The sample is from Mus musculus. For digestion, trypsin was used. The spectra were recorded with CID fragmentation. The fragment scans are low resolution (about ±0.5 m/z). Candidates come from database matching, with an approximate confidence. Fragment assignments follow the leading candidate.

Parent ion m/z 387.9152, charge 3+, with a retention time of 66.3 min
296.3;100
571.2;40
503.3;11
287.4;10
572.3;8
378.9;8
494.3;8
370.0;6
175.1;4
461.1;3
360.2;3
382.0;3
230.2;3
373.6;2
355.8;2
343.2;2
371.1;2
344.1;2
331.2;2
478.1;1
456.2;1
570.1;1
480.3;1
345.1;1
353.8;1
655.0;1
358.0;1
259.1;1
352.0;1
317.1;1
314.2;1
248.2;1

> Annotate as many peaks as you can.
- 175.1: y1 +R
- 296.3: y4^2 +IFR
- 571.2: b3 +(tmt)-ILD
- 494.3: b6^2 +IFR
- 461.1: y3-NH3
- 287.4: y4-H2O^2 or y4-NH3^2
- 382.0: p-H2O^3
- 572.3: b3 iso1

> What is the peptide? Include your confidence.
(tmt)-ILDIFRR
Conf.: good
Also possible: (tmt)-LLDIFRR, speculative

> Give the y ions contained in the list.
y1 and y4.